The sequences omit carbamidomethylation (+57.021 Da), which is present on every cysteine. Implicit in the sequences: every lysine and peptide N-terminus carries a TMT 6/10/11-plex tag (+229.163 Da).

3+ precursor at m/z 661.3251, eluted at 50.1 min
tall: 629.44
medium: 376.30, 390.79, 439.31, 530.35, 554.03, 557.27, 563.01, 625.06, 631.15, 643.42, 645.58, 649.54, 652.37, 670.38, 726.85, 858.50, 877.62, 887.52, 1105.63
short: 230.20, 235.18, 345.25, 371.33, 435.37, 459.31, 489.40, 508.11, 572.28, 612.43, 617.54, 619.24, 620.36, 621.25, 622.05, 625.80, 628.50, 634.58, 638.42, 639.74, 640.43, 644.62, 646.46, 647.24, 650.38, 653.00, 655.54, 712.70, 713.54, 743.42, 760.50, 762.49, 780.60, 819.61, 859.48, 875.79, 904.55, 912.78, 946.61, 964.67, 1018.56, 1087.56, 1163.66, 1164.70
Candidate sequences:
- D(-h2o)ETVSDCSPHIANIGR (confidence 45%)
- DET(-h2o)VSDCSPHIANIGR (confidence 30%)
- DE(-h2o)TVSDCSPHIANIGR (confidence 10%)
Positional isomers that this scan does not fully resolve.
From protein: F-actin-capping protein subunit beta (CAPZB, P47756)
Location: 200-215
Peak assignments under the best match:
mz,ion
345.25,y3
459.31,y4
530.35,y5
643.42,y6
780.60,y7
877.62,y8
439.31,y8^2
964.67,y9
563.01,y10^2
620.36,y11^2
557.27,b3
743.42,b5
858.50,b6
1018.56,b7
1105.63,b8
670.38,b10^2
904.55,b15^2
946.61,y9-H2O
638.42,b4-H2O
1087.56,b8-H2O
859.48,b6 13C

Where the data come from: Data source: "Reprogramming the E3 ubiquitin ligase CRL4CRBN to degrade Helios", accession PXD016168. Sample species: Homo sapiens. The sample: run type: fraction series; strain: Jurkat; material: cells; health: T-cell acute lymphoblastic leukemia cell line; time: 4 hours; tmt channels: vehicle (DMSO) x3, ALV1 1 µM, ALV2 1 µM; fraction: 18. Protein cleavage by trypsin. These are CID spectra acquired on Orbitrap Fusion Lumos. Expect fragment mass errors of up to 0.5 m/z.